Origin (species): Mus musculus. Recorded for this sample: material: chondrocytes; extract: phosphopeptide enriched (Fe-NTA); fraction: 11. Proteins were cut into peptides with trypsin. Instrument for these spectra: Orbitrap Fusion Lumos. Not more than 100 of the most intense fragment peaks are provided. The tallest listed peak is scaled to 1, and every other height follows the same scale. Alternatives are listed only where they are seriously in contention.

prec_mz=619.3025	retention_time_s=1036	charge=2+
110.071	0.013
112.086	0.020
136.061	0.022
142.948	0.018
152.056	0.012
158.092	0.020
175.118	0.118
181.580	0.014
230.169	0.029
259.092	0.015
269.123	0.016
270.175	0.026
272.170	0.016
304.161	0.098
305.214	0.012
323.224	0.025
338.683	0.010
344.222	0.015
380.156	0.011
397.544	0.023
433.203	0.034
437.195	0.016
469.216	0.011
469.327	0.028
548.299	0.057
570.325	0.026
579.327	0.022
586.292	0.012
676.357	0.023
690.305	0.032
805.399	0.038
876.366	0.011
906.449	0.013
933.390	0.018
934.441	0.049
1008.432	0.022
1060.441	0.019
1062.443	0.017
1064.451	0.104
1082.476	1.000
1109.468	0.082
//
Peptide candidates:
  [TMTpro]-GGEQEEER (almost certain, 99%)
Protein's organism: Mus musculus
Neutral mass: 1236.590 Da
Order not shown by the fragments: G2-E3
Assignments:
immonium R-NH3	112.09
y1-NH3+	158.09
y1+	175.12
y2+	304.16
tag ion	305.21
y3+	433.20
b3+	548.30
b4+	676.36
y5+	690.31
b5+	805.40
y7+	876.37
a6+	906.45
b6+	934.44